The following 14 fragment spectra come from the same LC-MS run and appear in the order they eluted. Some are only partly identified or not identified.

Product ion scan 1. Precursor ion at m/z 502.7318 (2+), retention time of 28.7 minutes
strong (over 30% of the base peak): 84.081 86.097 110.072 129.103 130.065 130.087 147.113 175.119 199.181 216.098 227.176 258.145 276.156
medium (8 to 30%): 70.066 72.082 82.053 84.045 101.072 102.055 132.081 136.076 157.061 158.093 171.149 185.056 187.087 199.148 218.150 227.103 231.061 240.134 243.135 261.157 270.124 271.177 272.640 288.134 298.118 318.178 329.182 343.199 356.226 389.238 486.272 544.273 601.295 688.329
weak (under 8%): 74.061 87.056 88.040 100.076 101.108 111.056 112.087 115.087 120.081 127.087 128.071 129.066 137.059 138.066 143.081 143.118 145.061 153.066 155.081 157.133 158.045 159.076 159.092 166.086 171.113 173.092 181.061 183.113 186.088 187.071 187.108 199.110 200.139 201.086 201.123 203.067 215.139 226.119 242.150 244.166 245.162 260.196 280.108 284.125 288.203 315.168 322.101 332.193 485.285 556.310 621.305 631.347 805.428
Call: EWSGPEGNK isolated at M+1
Est. probability: 0.99
Modifications: none; Backbone bonds with an ion: 6 of 8; Measured neutral mass: 1003.449 Da (M+1 peak); Order not shown by the fragments: E1-W2, P5-E6
What each peak is: 147.113 is y1 +K | 261.157 is y2 +N | 318.178 is y3 +G | 544.273 is y5 +PE | 272.640 is y5^2 | 601.295 is y6 +G | 688.329 is y7 +S | 129.103 is y1-H2O | 130.087 is y1-NH3 | 298.118 is b2-H2O | 102.055 is a1 | 288.134 is a2 | 70.066 is Imm-P | 84.045 is Imm-E-H2O | 84.081 is Imm-K-NH3 | 87.056 is Imm-N | 101.108 is Imm-K | 159.092 is Imm-W

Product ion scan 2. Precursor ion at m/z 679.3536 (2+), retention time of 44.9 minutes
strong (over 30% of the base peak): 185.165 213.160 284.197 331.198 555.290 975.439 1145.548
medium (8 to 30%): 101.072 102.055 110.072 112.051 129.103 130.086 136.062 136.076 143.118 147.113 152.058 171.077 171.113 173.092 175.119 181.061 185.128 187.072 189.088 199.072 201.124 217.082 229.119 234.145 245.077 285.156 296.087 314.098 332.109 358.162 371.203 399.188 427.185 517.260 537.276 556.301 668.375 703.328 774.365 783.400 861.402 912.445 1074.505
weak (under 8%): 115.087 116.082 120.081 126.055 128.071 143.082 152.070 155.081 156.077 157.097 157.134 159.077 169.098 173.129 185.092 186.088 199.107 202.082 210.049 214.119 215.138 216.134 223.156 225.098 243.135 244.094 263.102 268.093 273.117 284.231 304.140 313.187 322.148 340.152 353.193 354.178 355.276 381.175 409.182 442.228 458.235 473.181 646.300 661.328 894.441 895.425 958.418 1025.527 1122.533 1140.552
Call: VIAVNSAGEGEPSK
Est. probability: 0.99
Modifications: none; Backbone bonds with an ion: 11 of 13; Measured neutral mass: 1356.693 Da; Order not shown by the fragments: V1-I2, G10-E11
What each peak is: 147.113 is y1 +K | 234.145 is y2 +S | 331.198 is y3 +P | 517.260 is y5 +GE | 646.300 is y6 +E | 703.328 is y7 +G | 774.365 is y8 +A | 861.402 is y9 +S | 975.439 is y10 +N | 1074.505 is y11 +V | 1145.548 is y12 +A | 213.160 is b2 +VI | 284.197 is b3 +A | 129.103 is y1-H2O | 130.086 is y1-NH3 | 216.134 is y2-H2O | 313.187 is y3-H2O | 442.228 is y4-H2O | 958.418 is y10-NH3 | 185.165 is a2 | 143.118 is AV-CO internal | 157.097 is PS-CO internal | 157.134 is IA-CO internal | 159.077 is SA internal | 171.113 is AV internal | 185.092 is PS internal | 185.128 is IA internal | 187.072 is GE internal | 202.082 is NS internal | 214.119 is VN internal | 244.094 is GEG internal | 273.117 is NSA internal | 285.156 is AVN internal | 102.055 is Imm-E

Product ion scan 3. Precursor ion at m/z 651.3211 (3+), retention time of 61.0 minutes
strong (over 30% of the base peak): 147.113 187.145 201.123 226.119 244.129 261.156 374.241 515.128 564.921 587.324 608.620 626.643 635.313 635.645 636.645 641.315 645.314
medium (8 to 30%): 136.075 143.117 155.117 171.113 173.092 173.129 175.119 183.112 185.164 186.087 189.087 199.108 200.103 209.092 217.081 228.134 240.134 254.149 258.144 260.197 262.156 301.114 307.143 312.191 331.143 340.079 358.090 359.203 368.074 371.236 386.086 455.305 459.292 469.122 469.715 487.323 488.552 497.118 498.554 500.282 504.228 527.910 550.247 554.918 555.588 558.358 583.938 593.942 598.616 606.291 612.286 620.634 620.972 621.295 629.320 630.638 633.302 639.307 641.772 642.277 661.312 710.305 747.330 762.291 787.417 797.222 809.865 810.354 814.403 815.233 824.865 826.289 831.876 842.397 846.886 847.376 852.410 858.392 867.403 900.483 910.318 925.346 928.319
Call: TIREEGQISPQTDAQLK, carrying a potassium ion in place of a proton (+37.956 Da) at an undetermined site
Est. probability: 0.90
Measured neutral mass: 1950.941 Da
What each peak is: 147.113 is y1 +K | 260.197 is y2 +L | 459.292 is y4 +AQ | 612.286 is y5 +D(+37.96) | 469.715 is y8^2 +PQT | 527.910 is y14^3 | 371.236 is b3 +TIR | 500.282 is b4 +E | 629.320 is b5 +E | 814.403 is b7 +GQ | 747.330 is b13^2 | 846.886 is b15^2 +AQ | 504.228 is y9-H2O^2 | 187.145 is a2 | 645.314 is p-H2O^3

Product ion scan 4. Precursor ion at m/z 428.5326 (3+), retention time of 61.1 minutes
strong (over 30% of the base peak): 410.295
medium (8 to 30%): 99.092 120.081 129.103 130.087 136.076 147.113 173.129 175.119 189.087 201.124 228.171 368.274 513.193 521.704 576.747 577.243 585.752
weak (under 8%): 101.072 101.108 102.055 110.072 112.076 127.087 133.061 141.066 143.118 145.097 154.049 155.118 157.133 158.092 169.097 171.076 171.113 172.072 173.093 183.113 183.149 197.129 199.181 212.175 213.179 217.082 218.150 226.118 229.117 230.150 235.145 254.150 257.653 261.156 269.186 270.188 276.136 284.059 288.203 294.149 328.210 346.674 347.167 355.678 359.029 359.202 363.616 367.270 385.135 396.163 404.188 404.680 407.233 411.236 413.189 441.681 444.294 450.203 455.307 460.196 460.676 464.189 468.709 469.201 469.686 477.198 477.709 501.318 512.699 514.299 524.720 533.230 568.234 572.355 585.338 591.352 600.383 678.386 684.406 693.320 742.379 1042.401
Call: LSEEDNAILNK and a calcium ion in place of two protons (+37.947 Da), position not fixed by the fragments
Est. probability: 0.90
Measured neutral mass: 1282.576 Da
What each peak is: 147.113 is y1 +K | 261.156 is y2 +N | 413.189 is y7^2 | 585.752 is y10^2 +SEE | 201.124 is b2 +LS | 129.103 is y1-H2O | 130.087 is y1-NH3 | 404.188 is y7-H2O^2 | 404.680 is y7-NH3^2 | 468.709 is y8-H2O^2 | 469.201 is y8-NH3^2 | 533.230 is y9-H2O^2 | 576.747 is y10-H2O^2 | 577.243 is y10-NH3^2 | 183.113 is b2-H2O | 173.129 is a2 | 101.108 is Imm-K | 102.055 is Imm-E

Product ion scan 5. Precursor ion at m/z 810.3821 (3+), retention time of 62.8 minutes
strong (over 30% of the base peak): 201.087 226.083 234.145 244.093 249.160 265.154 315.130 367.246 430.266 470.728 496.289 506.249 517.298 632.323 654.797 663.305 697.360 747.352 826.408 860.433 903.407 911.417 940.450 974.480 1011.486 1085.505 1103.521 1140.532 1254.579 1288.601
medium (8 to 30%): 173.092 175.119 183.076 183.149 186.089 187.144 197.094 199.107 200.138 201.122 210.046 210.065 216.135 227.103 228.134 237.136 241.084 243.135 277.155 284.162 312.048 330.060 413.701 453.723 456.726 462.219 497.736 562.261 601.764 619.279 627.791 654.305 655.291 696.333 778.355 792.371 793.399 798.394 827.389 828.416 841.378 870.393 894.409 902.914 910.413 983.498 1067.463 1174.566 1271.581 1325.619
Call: RPLESNENAENAENLDDSPVSK isolated at M+1
Est. probability: 0.99
Modifications: none; Backbone bonds with an ion: 16 of 21; Measured neutral mass: 2428.124 Da (M+1 peak); Order not shown by the fragments: R1-L3, S5-N6, P19-V20, S21-K22
What each peak is: 234.145 is y2 +SK | 430.266 is y4 +PV | 517.298 is y5 +S | 632.323 is y6 +D | 747.352 is y7 +D | 860.433 is y8 +L | 974.480 is y9 +N | 1103.521 is y10 +E | 1174.566 is y11 +A | 1288.601 is y12 +N | 367.246 is b3 +RPL | 496.289 is b4 +E | 697.360 is b6 +SN | 826.408 is b7 +E | 413.701 is b7^2 | 940.450 is b8 +N | 470.728 is b8^2 | 1011.486 is b9 +A | 506.249 is b9^2 | 1140.532 is b10 +E | 1254.579 is b11 +N | 627.791 is b11^2 | 1325.619 is b12 +A | 663.305 is b12^2 | 216.135 is y2-H2O | 1085.505 is y10-H2O | 1271.581 is y12-NH3 | 237.136 is b2-NH3 | 175.119 is b3-H2O^2 | 462.219 is b8-NH3^2 | 497.736 is b9-NH3^2 | 562.261 is b10-NH3^2 | 619.279 is b11-NH3^2 | 654.305 is b12-H2O^2 | 654.797 is b12-NH3^2 | 983.498 is a9 | 173.092 is AE-CO internal | 183.076 is AE-H2O internal | 186.089 is NA internal | 200.138 is NL-CO internal | 201.087 is AE internal | 226.083 is NE-H2O internal | 228.134 is NL internal | 243.135 is LE internal | 244.093 is NE internal | 284.162 is SPV internal | 315.130 is ENA internal

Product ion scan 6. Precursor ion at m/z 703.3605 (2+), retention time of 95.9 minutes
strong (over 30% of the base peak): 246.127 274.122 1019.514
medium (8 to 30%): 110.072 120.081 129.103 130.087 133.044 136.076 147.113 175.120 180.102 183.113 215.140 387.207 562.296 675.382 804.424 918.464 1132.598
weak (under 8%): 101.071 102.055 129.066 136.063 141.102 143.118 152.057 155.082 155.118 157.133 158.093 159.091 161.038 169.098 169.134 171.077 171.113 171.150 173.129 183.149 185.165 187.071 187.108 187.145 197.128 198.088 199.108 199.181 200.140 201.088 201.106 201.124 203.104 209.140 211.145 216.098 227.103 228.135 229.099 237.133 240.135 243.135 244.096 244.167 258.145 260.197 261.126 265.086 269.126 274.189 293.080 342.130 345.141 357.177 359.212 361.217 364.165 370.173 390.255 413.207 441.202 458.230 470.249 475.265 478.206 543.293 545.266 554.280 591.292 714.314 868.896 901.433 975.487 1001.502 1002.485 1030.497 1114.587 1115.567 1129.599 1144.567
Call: C(+57.02)LITNEISNSVR
Est. probability: 0.99
Modifications: carbamidomethylation on C1; Backbone bonds with an ion: 10 of 11; Measured neutral mass: 1404.706 Da; Order not shown by the fragments: C1-L2
What each peak is: 175.120 is y1 +R | 274.189 is y2 +V | 361.217 is y3 +S | 475.265 is y4 +N | 562.296 is y5 +S | 675.382 is y6 +I | 804.424 is y7 +E | 918.464 is y8 +N | 1019.514 is y9 +T | 1132.598 is y10 +I | 274.122 is b2 +C(+57.02)L | 387.207 is b3 +I | 158.093 is y1-NH3 | 545.266 is y5-NH3 | 901.433 is y8-NH3 | 1001.502 is y9-H2O | 1002.485 is y9-NH3 | 1114.587 is y10-H2O | 1115.567 is y10-NH3 | 470.249 is b4-H2O | 714.314 is b6-NH3 | 133.044 is a1 | 246.127 is a2 | 359.212 is a3 | 169.098 is SV-H2O internal | 173.129 is IS-CO internal | 183.113 is IS-H2O internal | 187.108 is SV internal | 187.145 is IT-CO internal | 197.128 is IT-H2O internal | 198.088 is TN-H2O internal | 201.124 is IS internal | 215.140 is IT internal | 216.098 is TN internal | 243.135 is EI internal | 345.141 is TNE internal | 357.177 is NEI internal | 102.055 is Imm-E

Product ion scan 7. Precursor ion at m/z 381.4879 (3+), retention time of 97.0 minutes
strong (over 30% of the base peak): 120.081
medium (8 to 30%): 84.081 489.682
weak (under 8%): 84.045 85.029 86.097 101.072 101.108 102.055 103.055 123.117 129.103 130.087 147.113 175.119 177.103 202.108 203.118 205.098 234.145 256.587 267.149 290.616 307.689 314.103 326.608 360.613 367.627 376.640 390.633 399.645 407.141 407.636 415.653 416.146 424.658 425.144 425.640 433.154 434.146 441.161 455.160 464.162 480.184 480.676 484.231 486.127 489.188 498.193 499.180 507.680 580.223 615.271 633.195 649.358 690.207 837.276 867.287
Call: FFGFDQESK, carrying a calcium ion in place of two protons (+37.947 Da) at an undetermined site
Est. probability: 0.90
Measured neutral mass: 1141.442 Da
What each peak is: 147.113 is y1 +K | 234.145 is y2 +S | 424.658 is y7^2 | 498.193 is y8^2 +F | 129.103 is y1-H2O | 130.087 is y1-NH3 | 314.103 is y5-NH3^2 | 415.653 is y7-H2O^2 | 416.146 is y7-NH3^2 | 489.188 is y8-H2O^2 | 489.682 is y8-NH3^2 | 267.149 is a2 | 177.103 is FG-CO internal | 205.098 is FG internal | 486.127 is GFD(+37.95)Q internal | 84.045 is Imm-E-H2O | 84.081 is Imm-K-NH3 | 101.072 is Imm-Q | 101.108 is Imm-K | 102.055 is Imm-E | 120.081 is Imm-F

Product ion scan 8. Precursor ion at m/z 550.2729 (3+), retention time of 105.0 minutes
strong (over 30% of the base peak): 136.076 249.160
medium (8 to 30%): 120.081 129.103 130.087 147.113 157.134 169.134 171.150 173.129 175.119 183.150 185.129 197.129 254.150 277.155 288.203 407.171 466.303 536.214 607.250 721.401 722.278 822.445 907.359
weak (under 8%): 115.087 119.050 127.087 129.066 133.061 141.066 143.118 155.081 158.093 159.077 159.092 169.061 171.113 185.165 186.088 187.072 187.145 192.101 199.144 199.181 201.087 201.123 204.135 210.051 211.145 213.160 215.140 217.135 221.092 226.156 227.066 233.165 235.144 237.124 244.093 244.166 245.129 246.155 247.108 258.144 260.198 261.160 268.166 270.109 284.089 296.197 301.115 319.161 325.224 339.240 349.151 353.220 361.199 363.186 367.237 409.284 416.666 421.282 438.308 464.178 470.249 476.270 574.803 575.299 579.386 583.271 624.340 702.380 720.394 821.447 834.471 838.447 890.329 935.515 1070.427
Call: unknown
Measured neutral mass: 1647.797 Da

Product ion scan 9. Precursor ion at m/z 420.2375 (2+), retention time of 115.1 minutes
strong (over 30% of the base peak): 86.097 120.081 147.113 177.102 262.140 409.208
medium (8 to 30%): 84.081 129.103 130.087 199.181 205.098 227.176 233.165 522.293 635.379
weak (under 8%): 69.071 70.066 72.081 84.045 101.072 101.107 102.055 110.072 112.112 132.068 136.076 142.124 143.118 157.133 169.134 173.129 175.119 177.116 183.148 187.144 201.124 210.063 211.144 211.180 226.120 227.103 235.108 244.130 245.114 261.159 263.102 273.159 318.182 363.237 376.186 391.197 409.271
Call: GFIIFDK
Est. probability: 0.50
Also possible: GFLLFDK (confidence 0.50)
Measured neutral mass: 838.460 Da
What each peak is (top candidate): 147.113 is y1 +K | 262.140 is y2 +D | 409.208 is y3 +F | 522.293 is y4 +I | 635.379 is y5 +I | 205.098 is b2 +GF | 318.182 is b3 +I | 129.103 is y1-H2O | 130.087 is y1-NH3 | 244.130 is y2-H2O | 245.114 is y2-NH3 | 391.197 is y3-H2O | 177.102 is a2 | 199.181 is II-CO internal | 227.176 is II internal | 233.165 is FI-CO internal | 235.108 is FD-CO internal | 261.159 is FI internal | 263.102 is FD internal | 376.186 is IFD internal | 84.081 is Imm-K-NH3 | 86.097 is Imm-L/I | 101.107 is Imm-K | 120.081 is Imm-F

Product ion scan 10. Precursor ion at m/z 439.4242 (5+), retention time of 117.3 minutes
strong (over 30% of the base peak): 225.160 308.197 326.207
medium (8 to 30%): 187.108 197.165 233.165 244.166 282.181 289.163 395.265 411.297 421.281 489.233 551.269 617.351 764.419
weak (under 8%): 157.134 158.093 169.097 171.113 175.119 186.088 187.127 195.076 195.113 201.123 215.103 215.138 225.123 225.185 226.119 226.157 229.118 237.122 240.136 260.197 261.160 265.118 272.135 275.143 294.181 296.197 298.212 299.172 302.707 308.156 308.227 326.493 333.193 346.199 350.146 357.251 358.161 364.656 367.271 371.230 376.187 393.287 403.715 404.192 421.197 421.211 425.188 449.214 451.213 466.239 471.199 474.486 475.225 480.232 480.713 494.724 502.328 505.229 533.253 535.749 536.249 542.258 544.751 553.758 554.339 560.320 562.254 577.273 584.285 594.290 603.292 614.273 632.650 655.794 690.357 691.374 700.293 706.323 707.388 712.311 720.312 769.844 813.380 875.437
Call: NALPDHVQIVEPQEEVLPK + a calcium ion in place of two protons (+37.947 Da) (site open)
Est. probability: 0.40
Also possible: something else (confidence 0.60)
Measured neutral mass: 2192.085 Da
What each peak is: 244.166 is y2 +PK | 357.251 is y3 +L | 489.233 is y8^2 | 553.758 is y9^2 +E | 603.292 is y10^2 +V | 186.088 is b2 +NA | 299.172 is b3 +L | 875.437 is b8 | 226.157 is y2-H2O | 480.232 is y8-H2O^2 | 544.751 is y9-H2O^2 | 594.290 is y10-H2O^2 | 158.093 is a2

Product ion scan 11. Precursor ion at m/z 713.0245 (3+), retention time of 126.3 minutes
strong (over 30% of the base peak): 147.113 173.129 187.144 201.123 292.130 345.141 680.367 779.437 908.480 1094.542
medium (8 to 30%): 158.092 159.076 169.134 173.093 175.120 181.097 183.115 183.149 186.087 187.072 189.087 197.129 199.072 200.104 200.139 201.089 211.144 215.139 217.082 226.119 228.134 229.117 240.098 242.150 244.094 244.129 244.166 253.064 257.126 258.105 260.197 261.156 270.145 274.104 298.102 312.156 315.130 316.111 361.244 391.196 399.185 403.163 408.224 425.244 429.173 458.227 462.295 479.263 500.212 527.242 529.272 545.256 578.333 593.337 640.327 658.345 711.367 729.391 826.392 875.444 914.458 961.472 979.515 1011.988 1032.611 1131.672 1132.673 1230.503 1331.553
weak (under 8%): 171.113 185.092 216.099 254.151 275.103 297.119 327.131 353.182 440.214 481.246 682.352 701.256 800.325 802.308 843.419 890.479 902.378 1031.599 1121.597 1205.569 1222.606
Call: SLSEQLANAQDAEVSMTTLK isolated at M+1
Est. probability: 0.99
Modifications: none; Backbone bonds with an ion: 16 of 19; Measured neutral mass: 2136.052 Da (M+1 peak); Order not shown by the fragments: S1-L2, S3-Q5
What each peak is: 147.113 is y1 +K | 260.197 is y2 +L | 361.244 is y3 +T | 462.295 is y4 +T | 593.337 is y5 +M | 680.367 is y6 +S | 779.437 is y7 +V | 908.480 is y8 +E | 979.515 is y9 +A | 1094.542 is y10 +D | 1222.606 is y11 +Q | 201.123 is b2 +SL | 545.256 is b5 +SEQ | 658.345 is b6 +L | 729.391 is b7 +A | 843.419 is b8 +N | 914.458 is b9 +A | 890.479 is y8-H2O | 481.246 is y9-H2O^2 | 1205.569 is y11-NH3 | 183.115 is b2-H2O | 270.145 is b3-H2O | 399.185 is b4-H2O | 527.242 is b5-H2O | 640.327 is b6-H2O | 711.367 is b7-H2O | 826.392 is b8-NH3 | 173.129 is a2 | 158.092 is AN-CO internal | 159.076 is DA-CO internal | 173.093 is AE-CO internal | 186.087 is AN internal | 187.072 is DA internal | 187.144 is TL-CO internal | 189.087 is SE-CO internal | 197.129 is TL-H2O internal | 199.072 is SE-H2O internal | 200.104 is AQ internal | 201.089 is AE internal | 215.139 is TL internal | 216.099 is QD-CO internal | 217.082 is SE internal | 229.117 is EV internal | 242.150 is QL internal | 244.094 is QD internal | 257.126 is ANA internal | 315.130 is AQD internal | 327.131 is SEQ-H2O internal | 345.141 is SEQ internal | 429.173 is NAQD internal | 458.227 is LSEQ internal

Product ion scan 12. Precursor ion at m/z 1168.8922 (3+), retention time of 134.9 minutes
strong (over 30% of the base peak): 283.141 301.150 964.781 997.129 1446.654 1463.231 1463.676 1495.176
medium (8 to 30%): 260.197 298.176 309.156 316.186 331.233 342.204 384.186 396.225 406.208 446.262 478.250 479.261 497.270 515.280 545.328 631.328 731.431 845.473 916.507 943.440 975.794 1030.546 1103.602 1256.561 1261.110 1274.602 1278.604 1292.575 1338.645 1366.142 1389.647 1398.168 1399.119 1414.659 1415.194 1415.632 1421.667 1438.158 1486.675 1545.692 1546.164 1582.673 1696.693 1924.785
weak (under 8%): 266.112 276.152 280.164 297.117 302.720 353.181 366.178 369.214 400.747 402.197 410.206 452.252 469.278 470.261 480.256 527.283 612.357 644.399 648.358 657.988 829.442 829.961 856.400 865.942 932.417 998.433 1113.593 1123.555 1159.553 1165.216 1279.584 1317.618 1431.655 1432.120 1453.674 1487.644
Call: AQTLTPPPNPQQQLYDEEDLLRESM(+15.99)DTTEK isolated at M+1
Est. probability: 0.90
Modifications: oxidation on M25; Backbone bonds with an ion: 10 of 29; Measured neutral mass: 3503.655 Da (M+1 peak); Order not shown by the fragments: A1-T3, P7-N9, P10-D16, L20-D26, E29-K30
What each peak is: 276.152 is y2 +EK | 478.250 is y4 +TT | 1338.645 is y11 | 1453.674 is y12 +D | 856.400 is y14^2 +EE | 1292.575 is y21^2 | 1446.654 is y24^2 +PPN | 1495.176 is y25^2 +P | 1545.692 is y26^2 +T | 301.150 is b3 +AQT | 515.280 is b5 +LT | 1389.647 is y23-NH3^2 | 1414.659 is y24-CH4SO^2 | 1438.158 is y24-NH3^2 | 1486.675 is y25-NH3^2 | 283.141 is b3-H2O | 396.225 is b4-H2O | 497.270 is b5-H2O | 298.176 is TLT-H2O internal | 309.156 is PPN internal | 316.186 is TLT internal | 406.208 is PPPN internal

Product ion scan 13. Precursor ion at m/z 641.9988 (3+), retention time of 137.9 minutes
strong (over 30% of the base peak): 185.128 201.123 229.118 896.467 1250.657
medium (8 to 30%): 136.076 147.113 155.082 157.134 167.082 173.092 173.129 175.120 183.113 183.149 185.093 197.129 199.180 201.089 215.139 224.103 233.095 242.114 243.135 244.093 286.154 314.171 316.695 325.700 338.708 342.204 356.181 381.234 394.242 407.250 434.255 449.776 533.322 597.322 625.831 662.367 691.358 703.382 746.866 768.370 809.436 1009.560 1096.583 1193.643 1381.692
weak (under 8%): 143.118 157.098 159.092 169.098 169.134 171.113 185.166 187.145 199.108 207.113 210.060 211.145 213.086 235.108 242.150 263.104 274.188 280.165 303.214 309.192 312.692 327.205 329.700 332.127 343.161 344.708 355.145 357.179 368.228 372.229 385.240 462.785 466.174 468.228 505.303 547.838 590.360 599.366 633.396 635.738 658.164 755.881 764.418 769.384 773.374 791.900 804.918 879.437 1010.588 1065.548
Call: VELAEMGPSISFEVMRK isolated at M+1
Est. probability: 0.99
Modifications: none; Backbone bonds with an ion: 15 of 16; Measured neutral mass: 1922.975 Da (M+1 peak); Order not shown by the fragments: V1-E2
What each peak is: 147.113 is y1 +K | 303.214 is y2 +R | 434.255 is y3 +M | 533.322 is y4 +V | 662.367 is y5 +E | 809.436 is y6 +F | 896.467 is y7 +S | 1009.560 is y8 +I | 1096.583 is y9 +S | 1193.643 is y10 +P | 597.322 is y10^2 | 1250.657 is y11 +G | 625.831 is y11^2 | 1381.692 is y12 +M | 691.358 is y12^2 | 755.881 is y13^2 +E | 229.118 is b2 +VE | 342.204 is b3 +L | 879.437 is y7-NH3 | 746.866 is y13-H2O^2 | 201.123 is a2 | 155.082 is GP internal | 157.098 is PS-CO internal | 157.134 is LA-CO internal | 167.082 is PS-H2O internal | 173.092 is AE-CO internal | 185.093 is PS internal | 185.128 is LA internal | 201.089 is AE internal | 207.113 is SF-CO internal | 215.139 is EL-CO internal | 224.103 is GPS-H2O internal | 235.108 is SF internal | 242.114 is GPS internal | 243.135 is EL internal | 314.171 is ELA internal | 332.127 is AEM internal

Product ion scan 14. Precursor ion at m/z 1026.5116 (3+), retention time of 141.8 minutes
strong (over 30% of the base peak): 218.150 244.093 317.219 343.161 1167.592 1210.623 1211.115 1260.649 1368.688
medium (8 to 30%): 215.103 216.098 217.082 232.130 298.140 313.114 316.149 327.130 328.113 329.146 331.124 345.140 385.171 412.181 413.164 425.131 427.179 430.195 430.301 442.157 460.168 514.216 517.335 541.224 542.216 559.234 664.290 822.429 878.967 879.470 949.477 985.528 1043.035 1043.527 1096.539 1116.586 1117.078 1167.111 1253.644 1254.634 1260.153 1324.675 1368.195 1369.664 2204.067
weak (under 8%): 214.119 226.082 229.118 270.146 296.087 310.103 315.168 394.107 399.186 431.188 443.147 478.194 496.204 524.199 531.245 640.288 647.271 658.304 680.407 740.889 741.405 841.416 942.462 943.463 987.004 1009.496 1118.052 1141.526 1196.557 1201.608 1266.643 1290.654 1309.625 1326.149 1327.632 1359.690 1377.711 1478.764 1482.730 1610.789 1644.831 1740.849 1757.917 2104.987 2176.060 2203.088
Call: no confident match
Measured neutral mass: 3076.513 Da

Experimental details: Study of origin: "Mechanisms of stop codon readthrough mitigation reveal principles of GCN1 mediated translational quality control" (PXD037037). Species in the dataset: Caenorhabditis elegans and Homo sapiens. Enzyme used for proteolysis: trypsin. Instrument: Q Exactive HF (fragmentation by HCD).